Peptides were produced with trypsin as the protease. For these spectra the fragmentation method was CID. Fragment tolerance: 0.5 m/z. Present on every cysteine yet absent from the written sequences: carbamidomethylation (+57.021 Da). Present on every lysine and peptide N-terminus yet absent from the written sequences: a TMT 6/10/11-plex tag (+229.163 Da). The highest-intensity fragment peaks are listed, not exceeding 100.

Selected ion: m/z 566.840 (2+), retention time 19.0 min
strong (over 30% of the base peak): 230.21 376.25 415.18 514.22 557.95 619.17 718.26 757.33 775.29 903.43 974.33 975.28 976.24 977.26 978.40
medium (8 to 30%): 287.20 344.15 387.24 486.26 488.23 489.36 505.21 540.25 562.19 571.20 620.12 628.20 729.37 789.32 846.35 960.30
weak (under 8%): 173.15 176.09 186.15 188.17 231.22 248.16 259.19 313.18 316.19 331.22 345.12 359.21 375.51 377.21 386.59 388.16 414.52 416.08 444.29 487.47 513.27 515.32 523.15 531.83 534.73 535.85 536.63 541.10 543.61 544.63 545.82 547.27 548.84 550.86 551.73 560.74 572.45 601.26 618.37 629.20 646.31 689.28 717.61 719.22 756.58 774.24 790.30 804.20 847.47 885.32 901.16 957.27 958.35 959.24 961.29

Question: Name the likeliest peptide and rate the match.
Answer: GGAVGGEK, probability 99%

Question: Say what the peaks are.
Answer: a1 = 259.19, b1 = 287.20, a2 = 316.19, b2 = 344.15, y1-NH3 = 359.21, y1 = 376.25, y1 isotope = 377.21, a3 = 387.24, b3 = 415.18, b3 isotope = 416.08, y2-NH3 = 488.23, y2 = 505.21, b4 = 514.22, b4 isotope = 515.32, p-H2O^2 = 557.95, y3 = 562.19, b5 = 571.20, y4 = 619.17, y4 isotope = 620.12, b6 = 628.20, b6 isotope = 629.20, y5 = 718.26, y5 isotope = 719.22, b7 = 757.33, y6 = 789.32, y6 isotope = 790.30, y7 = 846.35, y7 isotope = 847.47